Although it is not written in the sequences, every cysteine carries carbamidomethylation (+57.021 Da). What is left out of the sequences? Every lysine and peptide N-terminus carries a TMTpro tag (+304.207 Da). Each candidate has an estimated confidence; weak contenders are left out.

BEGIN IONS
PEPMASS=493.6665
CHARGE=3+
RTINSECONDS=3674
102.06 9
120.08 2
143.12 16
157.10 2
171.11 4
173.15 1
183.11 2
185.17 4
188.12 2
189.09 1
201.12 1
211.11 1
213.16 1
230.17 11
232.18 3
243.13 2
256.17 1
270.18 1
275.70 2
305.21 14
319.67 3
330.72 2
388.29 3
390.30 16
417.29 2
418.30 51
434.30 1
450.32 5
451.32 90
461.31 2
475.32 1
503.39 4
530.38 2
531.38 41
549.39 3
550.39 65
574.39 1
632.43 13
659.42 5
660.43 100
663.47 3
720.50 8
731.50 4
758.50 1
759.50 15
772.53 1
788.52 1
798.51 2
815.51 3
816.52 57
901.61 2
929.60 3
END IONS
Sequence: LLEVGIVK 99%
Elemental formula: C57[13C]14H125N11[15N]4O17
Matched intensity: 90%
Backbone bonds with an ion: 7 of 7
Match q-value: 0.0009
Organism: Homo sapiens
Peptide ends: one end was not made by the enzyme
Matched peaks:
imm. E	102.06
internal GI-CO	143.12
internal VG	157.10
internal GI	171.11
internal IV-CO	185.17
internal IV	213.16
internal LE	243.13
internal VGI	270.18
y2 2+	275.70
cleaved tag	305.21
a1	390.30
b1	418.30
y1-NH3	434.30
y1	451.32
a2	503.39
b2	531.38
y2	550.39
a3	632.43
b3	660.43
y3	663.47
y4	720.50
a4	731.50
b4	759.50
a5	788.52
b5-H2O	798.51
b5	816.52
a6	901.61
b6	929.60

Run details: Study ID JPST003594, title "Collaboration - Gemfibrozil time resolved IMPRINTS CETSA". This sample is of Homo sapiens origin. Digested with trypsin. Instrument: Q Exactive, HCD.